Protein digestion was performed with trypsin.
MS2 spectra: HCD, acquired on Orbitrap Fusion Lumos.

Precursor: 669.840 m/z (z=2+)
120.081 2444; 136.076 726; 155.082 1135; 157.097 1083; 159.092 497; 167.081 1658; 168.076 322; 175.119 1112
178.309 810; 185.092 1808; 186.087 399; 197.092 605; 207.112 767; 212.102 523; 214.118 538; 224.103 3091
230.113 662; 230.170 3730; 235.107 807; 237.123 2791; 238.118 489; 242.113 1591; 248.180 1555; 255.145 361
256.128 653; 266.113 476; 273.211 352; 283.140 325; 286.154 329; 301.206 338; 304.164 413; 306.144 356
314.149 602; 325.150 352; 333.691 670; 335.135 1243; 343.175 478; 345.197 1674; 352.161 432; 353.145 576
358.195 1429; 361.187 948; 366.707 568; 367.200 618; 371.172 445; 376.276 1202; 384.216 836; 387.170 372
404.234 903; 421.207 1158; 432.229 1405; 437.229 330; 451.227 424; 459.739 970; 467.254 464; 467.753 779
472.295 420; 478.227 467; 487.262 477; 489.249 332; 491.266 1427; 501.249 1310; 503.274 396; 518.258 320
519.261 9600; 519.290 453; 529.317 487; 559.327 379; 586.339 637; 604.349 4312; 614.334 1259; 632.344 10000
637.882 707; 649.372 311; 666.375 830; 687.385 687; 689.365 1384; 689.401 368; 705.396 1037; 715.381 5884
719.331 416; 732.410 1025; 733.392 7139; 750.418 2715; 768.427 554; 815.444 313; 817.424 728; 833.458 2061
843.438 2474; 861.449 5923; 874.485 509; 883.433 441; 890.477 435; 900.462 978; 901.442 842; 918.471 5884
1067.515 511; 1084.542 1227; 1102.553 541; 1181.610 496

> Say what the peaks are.
237.123 -> y2, 421.207 -> y4, 478.227 -> y5, 345.197 -> b1, 432.229 -> b2, 519.261 -> b3, 632.344 -> b4, 733.392 -> b5, 861.449 -> b6, 918.471 -> b7, 1102.553 -> b9, 306.144 -> y3-H2O, 501.249 -> b3-H2O, 614.334 -> b4-H2O, 715.381 -> b5-H2O, 843.438 -> b6-H2O, 900.462 -> b7-H2O, 901.442 -> b7-NH3, 1084.542 -> b9-H2O, 404.234 -> a2, 491.266 -> a3, 604.349 -> a4, 705.396 -> a5, 833.458 -> a6, 890.477 -> a7, 155.082 -> internal GP, 157.097 -> internal PS-CO, 167.081 -> internal PS-H2O, 185.092 -> internal PS, 186.087 -> internal QG, 207.112 -> internal SF-CO, 212.102 -> internal TQ-H2O, 224.103 -> internal GPS-H2O, 230.113 -> internal TQ, 235.107 -> internal SF, 242.113 -> internal GPS, 283.140 -> internal QGP, 120.081 -> immonium F, 230.170 -> tag ion

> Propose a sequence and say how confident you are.
[TMT6plex]-DSSITQGPSFA
Confidence: confident

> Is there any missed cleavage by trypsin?
None were missed.

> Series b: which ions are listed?
b1, b2, b3, b4, b5, b6, b7 and b9.